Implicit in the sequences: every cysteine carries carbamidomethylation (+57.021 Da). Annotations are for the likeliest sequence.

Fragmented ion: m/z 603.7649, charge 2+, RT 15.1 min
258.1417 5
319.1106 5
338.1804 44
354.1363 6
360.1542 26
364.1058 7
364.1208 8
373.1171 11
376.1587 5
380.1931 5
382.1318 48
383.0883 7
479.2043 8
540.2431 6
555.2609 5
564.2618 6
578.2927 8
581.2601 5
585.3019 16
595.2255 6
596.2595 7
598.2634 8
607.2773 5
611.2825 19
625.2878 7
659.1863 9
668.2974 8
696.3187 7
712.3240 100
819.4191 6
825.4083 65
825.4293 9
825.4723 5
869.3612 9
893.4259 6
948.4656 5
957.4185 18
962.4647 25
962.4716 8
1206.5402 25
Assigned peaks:
- 338.1804: y2 +YR
- 540.2431: y4 +SD
- 611.2825: y5 +A
- 712.3240: y6 +T
- 825.4083: y7 +I
- 962.4716: y8 +H
- 382.1318: b3 +DEH
- 596.2595: b5 +IT
- 869.3612: b8 +ASD
- 364.1208: b3-18
- 354.1363: a3
- 1206.5402: parent
- 380.1931: internal EHI
First choice: DEHITASDYR
Certainty: 0.90
Molecular formula: C50H75N15O20
Calculated mass: 1205.5313 Da
Precursor error: -13.3 ppm
Explained intensity: 60%
Order not shown by the fragments: D1-E2, S7-D8, Y9-R10

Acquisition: Enzymatic digestion was performed using trypsin. Measured on timsTOF Pro.